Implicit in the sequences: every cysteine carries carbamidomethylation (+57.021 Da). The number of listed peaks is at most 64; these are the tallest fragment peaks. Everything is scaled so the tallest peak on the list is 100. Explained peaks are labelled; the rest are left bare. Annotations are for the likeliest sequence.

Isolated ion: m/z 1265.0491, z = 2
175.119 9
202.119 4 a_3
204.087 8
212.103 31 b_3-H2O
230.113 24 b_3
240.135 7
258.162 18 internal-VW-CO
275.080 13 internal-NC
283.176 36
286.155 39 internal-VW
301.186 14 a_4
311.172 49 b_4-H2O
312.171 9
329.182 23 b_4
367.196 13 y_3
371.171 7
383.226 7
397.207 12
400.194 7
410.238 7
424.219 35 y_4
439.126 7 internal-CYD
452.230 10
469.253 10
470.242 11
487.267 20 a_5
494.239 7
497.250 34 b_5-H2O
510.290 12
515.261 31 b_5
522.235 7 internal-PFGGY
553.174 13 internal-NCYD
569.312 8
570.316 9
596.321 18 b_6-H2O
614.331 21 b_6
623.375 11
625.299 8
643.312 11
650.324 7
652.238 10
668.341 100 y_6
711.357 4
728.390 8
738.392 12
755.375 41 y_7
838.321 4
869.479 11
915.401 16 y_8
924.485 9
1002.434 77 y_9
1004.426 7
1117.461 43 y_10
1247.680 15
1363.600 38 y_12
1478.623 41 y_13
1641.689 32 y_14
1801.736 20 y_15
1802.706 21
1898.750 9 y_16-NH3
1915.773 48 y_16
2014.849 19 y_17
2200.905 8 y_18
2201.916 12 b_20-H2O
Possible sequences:
* AGTVWVNCYDVFDSCSPFGGYK, probability 99%
Modified residues: only the fixed ones
Chemical formula: C114H157N27O35S2
Precursor error: +2.4 ppm
Matched intensity: 75%
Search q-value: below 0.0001
Protein: aldehyde dehydrogenase (NAD(+)) (DPMN_103504, A0A9D4HA63)
Observed mass: 2528.084 Da
Residues the ladder does not order: A1-T3, V11-F12, P17-F18, G20-K22

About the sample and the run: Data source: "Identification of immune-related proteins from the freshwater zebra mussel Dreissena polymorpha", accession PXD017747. The sample derives from Dreissena polymorpha. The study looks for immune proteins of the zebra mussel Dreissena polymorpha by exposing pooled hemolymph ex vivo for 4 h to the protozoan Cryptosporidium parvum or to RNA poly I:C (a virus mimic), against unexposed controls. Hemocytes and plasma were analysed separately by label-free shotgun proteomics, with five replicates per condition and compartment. Enzyme used for proteolysis: trypsin. Which instrument? Q Exactive HF.